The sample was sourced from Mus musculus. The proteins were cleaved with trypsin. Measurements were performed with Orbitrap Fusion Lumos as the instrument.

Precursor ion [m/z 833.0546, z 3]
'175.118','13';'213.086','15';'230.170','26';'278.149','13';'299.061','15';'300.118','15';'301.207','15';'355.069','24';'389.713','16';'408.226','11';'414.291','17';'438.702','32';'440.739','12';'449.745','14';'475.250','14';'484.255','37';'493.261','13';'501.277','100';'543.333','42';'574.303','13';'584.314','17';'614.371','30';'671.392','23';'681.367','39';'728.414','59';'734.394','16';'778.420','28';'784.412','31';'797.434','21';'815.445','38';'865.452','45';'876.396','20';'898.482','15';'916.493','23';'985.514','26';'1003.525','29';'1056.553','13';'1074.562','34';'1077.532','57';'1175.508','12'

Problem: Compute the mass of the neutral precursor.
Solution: Subtract 1.00728 from the m/z and multiply the result by 3: 2496.142 Da.

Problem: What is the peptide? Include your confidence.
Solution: (+229.16)-ALEAGGSTSAM(+15.99)TPDSPPT(+79.97)PTQR, probability 99%

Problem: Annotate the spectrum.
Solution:
m/z 175.118: y1 +R
m/z 501.277: y4 +PTQ
m/z 876.396: y7 +PPT(+79.97)
m/z 438.702: y7++
m/z 1175.508: y10 +PDS
m/z 301.207: b1 +(+229.16)-A
m/z 414.291: b2 +L
m/z 543.333: b3 +E
m/z 614.371: b4 +A
m/z 671.392: b5 +G
m/z 728.414: b6 +G
m/z 815.445: b7 +S
m/z 916.493: b8 +T
m/z 1003.525: b9 +S
m/z 1074.562: b10 +A
m/z 484.255: y4-NH3
m/z 584.314: y5-H3PO4
m/z 681.367: y6-H3PO4
m/z 778.420: y7-H3PO4
m/z 389.713: y7-H3PO4++
m/z 865.452: y8-H3PO4
m/z 1077.532: y10-H3PO4
m/z 797.434: b7-H2O
m/z 898.482: b8-H2O
m/z 985.514: b9-H2O
m/z 1056.553: b10-H2O
m/z 213.086: internal-PD
m/z 300.118: internal-PDS
m/z 230.170: intact tag

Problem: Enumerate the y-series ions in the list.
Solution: y1, y4, y7 and y10.